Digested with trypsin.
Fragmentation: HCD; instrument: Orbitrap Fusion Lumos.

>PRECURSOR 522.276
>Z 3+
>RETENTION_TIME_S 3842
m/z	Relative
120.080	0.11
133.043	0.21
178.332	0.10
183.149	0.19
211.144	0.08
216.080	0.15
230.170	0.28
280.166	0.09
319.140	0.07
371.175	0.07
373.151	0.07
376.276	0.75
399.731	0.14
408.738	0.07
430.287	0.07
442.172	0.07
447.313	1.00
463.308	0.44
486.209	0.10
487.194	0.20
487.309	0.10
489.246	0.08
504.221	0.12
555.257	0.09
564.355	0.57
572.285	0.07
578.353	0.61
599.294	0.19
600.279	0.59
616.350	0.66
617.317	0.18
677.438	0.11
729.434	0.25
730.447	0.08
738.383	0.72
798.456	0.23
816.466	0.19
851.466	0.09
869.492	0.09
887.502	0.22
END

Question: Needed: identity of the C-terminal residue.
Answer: Lysine, written K.

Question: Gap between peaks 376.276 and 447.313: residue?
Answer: A residue mass of 71.037, that of alanine (A), matches the observed gap of 71.037.

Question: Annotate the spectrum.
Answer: 376.276 (y1), 447.313 (y2), 578.353 (y3), 738.383 (y4), 851.466 (y5), 504.221 (b5), 430.287 (y2-NH3), 373.151 (b4-NH3), 486.209 (b5-H2O), 487.194 (b5-NH3), 599.294 (b6-H2O), 600.279 (b6-NH3), 183.149 (int LP-CO), 211.144 (int LP), 319.140 (int FGN), 371.175 (int PIC[Carbamidomethyl]), 120.080 (imm(F)), 133.043 (imm(C(cam))), 230.170 (tag ion)

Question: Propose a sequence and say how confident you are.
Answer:
- QGFGNLPIC[Carbamidomethyl]MAK[TMT6plex]: confident, 99%

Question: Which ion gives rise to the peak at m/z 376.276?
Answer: Ion y1 is the peak at m/z 376.276: the last residue (K), charge 1+.

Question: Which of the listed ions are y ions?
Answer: y1, y2, y3, y4 and y5.

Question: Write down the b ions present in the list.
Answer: b5.